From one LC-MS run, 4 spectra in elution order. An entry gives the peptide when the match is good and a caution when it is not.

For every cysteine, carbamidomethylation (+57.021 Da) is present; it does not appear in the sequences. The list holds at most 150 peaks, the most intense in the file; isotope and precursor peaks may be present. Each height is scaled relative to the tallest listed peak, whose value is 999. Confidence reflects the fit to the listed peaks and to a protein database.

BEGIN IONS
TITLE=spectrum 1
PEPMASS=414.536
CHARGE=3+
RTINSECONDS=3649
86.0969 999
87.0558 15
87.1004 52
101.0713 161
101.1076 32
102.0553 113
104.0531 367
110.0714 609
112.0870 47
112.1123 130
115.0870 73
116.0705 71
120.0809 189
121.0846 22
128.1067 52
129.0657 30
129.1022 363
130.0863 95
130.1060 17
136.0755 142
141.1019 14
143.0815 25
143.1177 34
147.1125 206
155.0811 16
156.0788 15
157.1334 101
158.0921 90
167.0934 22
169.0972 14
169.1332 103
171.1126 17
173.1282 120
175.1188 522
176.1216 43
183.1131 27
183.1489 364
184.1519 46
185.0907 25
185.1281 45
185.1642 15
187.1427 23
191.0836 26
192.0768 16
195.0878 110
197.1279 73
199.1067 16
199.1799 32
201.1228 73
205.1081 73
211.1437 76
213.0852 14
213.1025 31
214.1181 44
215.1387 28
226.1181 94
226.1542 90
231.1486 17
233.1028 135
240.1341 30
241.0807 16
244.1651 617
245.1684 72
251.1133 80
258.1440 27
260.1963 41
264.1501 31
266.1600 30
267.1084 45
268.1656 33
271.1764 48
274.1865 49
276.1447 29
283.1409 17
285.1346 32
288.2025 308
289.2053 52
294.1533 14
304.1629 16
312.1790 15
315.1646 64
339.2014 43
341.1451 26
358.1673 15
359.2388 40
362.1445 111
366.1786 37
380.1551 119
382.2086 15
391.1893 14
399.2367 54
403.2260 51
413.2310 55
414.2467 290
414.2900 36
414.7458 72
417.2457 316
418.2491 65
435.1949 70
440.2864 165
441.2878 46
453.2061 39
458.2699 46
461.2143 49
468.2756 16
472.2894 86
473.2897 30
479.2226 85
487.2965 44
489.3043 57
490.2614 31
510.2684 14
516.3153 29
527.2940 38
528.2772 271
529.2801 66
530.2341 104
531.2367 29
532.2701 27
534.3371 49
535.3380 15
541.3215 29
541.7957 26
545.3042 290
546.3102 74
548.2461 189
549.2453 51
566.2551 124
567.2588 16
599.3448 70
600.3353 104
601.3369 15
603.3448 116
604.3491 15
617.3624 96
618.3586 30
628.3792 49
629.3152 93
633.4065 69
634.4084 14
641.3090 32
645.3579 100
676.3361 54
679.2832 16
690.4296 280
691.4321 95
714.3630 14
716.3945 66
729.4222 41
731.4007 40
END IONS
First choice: [Acetyl]-AHEVSMQELR
ID confidence: 0.85
Could also be: none of these 0.15
Interpreted peaks:
ion	m/z
y1+ +R	175.1188
y2+ +L	288.2025
y3+ +E	417.2457
y4+ +Q	545.3042
y5+ +M	676.3361
b2+ +[Acetyl]-AH	251.1133
b3+ +E	380.1551
b4+ +V	479.2226
b5+ +S	566.2551
y1-NH3+	158.0921
y2-NH3+	271.1764
y3-H2O+	399.2367
y4-H2O+	527.2940
y4-NH3+	528.2772
y4-H2O++	264.1501
b2-H2O+	233.1028
b3-H2O+	362.1445
b4-H2O+	461.2143
b5-H2O+	548.2461
b6-H2O+	679.2832
int HE	267.1084
int HEV	366.1786
int HEVS	453.2061
imm. L/I	86.0969
imm. Q	101.0713
imm. E	102.0553
imm. M	104.0531
imm. H	110.0714
imm. R-NH3	112.0870
imm. L/I iso1	87.1004
y1+ iso1	176.1216
y2+ iso1	289.2053
y3+ iso1	418.2491
y4-NH3+ iso1	529.2801
y4+ iso1	546.3102
b5-H2O+ iso1	549.2453
b5+ iso1	567.2588

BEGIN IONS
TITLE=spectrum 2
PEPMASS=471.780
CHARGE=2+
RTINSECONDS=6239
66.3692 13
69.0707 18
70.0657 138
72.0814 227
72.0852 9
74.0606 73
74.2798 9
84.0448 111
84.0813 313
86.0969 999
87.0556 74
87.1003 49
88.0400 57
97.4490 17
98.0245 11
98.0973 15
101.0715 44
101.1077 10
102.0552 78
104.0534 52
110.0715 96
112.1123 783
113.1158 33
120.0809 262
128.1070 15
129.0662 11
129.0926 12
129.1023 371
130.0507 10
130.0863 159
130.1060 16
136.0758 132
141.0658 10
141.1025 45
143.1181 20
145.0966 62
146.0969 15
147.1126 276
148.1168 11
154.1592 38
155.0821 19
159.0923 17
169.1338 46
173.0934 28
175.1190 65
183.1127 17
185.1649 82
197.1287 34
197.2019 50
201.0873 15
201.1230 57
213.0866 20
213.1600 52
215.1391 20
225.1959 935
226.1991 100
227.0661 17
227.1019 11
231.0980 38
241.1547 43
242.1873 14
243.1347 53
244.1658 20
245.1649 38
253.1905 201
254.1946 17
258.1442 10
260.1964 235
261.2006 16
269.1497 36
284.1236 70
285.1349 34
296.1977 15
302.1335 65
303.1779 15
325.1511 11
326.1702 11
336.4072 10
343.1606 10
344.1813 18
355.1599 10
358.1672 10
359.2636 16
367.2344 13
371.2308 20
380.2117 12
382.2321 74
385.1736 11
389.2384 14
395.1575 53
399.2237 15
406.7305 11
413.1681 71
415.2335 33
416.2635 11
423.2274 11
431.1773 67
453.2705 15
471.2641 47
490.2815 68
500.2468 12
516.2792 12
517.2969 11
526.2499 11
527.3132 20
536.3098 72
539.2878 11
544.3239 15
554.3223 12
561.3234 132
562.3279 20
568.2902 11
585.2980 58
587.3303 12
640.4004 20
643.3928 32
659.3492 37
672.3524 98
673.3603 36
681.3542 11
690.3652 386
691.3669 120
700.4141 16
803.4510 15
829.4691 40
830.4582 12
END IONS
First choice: [Delta:H(2)C(2)]-LLEATELK
ID confidence: 0.80
Could also be: none of these 0.20
Interpreted peaks:
ion	m/z
y1+ +K	147.1126
y2+ +L	260.1964
y3+ +E	389.2384
y4+ +T	490.2815
y5+ +A	561.3234
y6+ +E	690.3652
y7+ +L	803.4510
b2+ +[Delta:H(2)C(2)]-LL	253.1905
b3+ +E	382.2321
b4+ +A	453.2705
b5+ +T	554.3223
y1-H2O+	129.1023
y1-NH3+	130.0863
y2-H2O+	242.1873
y3-H2O+	371.2308
y6-H2O+	672.3524
b5-H2O+	536.3098
a1+	112.1123
a2+	225.1959
int AT-CO	145.0966
int AT-H2O	155.0821
int AT	173.0934
int EA	201.0873
int TE-H2O	213.0866
int LE-CO	215.1391
int TE	231.0980
int LE	243.1347
int EAT-H2O	284.1236
int EAT	302.1335
int TEL-H2O	326.1702
int TEL	344.1813
int EATE	431.1773
imm. T	74.0606
imm. E-H2O	84.0448
imm. K-NH3	84.0813
imm. L/I	86.0969
imm. K	101.1077
imm. E	102.0552
imm. L/I iso1	87.1003
a1+ iso1	113.1158
y1-H2O+ iso1	130.1060
y1+ iso1	148.1168
a2+ iso1	226.1991
b2+ iso1	254.1946
y2+ iso1	261.2006
y5+ iso1	562.3279
y6-H2O+ iso1	673.3603
y6+ iso1	691.3669

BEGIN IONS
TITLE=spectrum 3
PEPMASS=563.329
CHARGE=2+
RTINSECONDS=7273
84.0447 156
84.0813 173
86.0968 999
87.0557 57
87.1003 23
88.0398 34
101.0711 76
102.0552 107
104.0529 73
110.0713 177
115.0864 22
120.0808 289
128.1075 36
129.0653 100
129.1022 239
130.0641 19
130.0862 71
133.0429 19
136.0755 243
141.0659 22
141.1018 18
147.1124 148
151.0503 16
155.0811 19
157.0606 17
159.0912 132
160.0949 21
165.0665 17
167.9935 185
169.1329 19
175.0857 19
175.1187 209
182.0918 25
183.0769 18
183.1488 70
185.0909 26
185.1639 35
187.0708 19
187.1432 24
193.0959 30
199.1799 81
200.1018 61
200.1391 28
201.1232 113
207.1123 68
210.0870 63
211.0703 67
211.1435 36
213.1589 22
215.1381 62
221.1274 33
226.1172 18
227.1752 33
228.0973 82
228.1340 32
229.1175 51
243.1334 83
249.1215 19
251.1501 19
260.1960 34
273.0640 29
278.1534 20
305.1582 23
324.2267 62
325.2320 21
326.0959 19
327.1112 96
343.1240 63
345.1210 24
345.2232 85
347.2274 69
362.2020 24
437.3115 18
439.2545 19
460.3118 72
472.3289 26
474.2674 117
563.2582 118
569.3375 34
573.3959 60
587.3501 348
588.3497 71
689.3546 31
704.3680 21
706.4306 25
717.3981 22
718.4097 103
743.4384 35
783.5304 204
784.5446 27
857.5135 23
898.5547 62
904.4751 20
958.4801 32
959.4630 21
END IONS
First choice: [Acetyl]-NADPILISLK
ID confidence: 0.80
Could also be: none of these 0.20
Interpreted peaks:
ion	m/z
y1+ +K	147.1124
y2+ +L	260.1960
y3+ +S	347.2274
y4+ +I	460.3118
y5+ +L	573.3959
y7+ +PI	783.5304
y8+ +D	898.5547
b1+ +[Acetyl]-N	157.0606
b2+ +A	228.0973
b3+ +D	343.1240
y1-H2O+	129.1022
y1-NH3+	130.0862
b2-H2O+	210.0870
b2-NH3+	211.0703
b3-NH3+	326.0959
a1+	129.0653
a2+	200.1018
int PIL	324.2267
int PILI	437.3115
int DPIL	439.2545
imm. K-NH3	84.0813
imm. L/I	86.0968
imm. N	87.0557
imm. D	88.0398
imm. L/I iso1	87.1003
int PIL iso1	325.2320

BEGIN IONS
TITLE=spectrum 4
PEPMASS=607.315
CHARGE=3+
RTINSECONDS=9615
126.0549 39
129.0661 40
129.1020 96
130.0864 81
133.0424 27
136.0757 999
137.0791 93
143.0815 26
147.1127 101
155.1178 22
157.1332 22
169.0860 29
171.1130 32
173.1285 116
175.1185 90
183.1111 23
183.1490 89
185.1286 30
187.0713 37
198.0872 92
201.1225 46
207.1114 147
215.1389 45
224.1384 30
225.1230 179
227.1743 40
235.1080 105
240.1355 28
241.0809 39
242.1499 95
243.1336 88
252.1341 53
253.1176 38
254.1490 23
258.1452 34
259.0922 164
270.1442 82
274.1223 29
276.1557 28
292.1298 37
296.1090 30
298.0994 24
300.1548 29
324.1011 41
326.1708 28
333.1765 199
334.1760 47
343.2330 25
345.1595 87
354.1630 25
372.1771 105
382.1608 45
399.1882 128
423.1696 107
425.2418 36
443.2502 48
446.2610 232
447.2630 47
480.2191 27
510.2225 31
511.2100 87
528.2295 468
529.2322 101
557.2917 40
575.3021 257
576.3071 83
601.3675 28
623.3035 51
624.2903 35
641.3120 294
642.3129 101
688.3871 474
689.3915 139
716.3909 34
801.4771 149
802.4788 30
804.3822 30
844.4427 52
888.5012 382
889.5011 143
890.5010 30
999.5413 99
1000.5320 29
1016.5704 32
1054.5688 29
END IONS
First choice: [Acetyl]-QVEELYQSLLELGEK
ID confidence: 0.60
Could also be: none of these 0.40
Interpreted peaks:
ion	m/z
y1+ +K	147.1127
y2+ +E	276.1557
y3+ +G	333.1765
y4+ +L	446.2610
y5+ +E	575.3021
y6+ +L	688.3871
y7+ +L	801.4771
y8+ +S	888.5012
y9+ +Q	1016.5704
b2+ +[Acetyl]-QV	270.1442
b3+ +E	399.1882
b4+ +E	528.2295
b5+ +L	641.3120
b6+ +Y	804.3822
y1-H2O+	129.1020
y1-NH3+	130.0864
y2-H2O+	258.1452
y5-H2O+	557.2917
y9-NH3+	999.5413
b2-H2O+	252.1341
b2-NH3+	253.1176
b3-NH3+	382.1608
b4-H2O+	510.2225
b4-NH3+	511.2100
b5-H2O+	623.3035
b5-NH3+	624.2903
a1+	143.0815
a2+	242.1499
int LG	171.1130
int SL-CO	173.1285
int SL-H2O	183.1111
int GE	187.0713
int SL	201.1225
int EL-CO	215.1389
int EL-H2O	225.1230
int LL	227.1743
int EE-H2O	241.0809
int EL	243.1336
int EE	259.0922
int YQ	292.1298
int ELG	300.1548
int EEL-H2O	354.1630
int EEL	372.1771
int SLLE	443.2502
imm. Y	136.0757
imm. Y iso1	137.0791
y4+ iso1	447.2630
b4+ iso1	529.2322
y5+ iso1	576.3071
b5+ iso1	642.3129
y6+ iso1	689.3915
y7+ iso1	802.4788
y8+ iso1	889.5011
y8+ iso2	890.5010

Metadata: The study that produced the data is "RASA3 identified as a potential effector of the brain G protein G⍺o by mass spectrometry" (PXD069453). Species: Mus musculus. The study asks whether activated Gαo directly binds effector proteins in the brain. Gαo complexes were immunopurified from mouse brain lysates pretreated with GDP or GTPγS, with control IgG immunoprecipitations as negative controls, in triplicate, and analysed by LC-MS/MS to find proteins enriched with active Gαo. Conditions of this sample: material: whole brain lysate immunoprecipitate; treatment: control IgG IP; extract: gel plug in-gel tryptic digest. Proteolytic enzyme: trypsin. MS/MS acquired on Q Exactive Plus.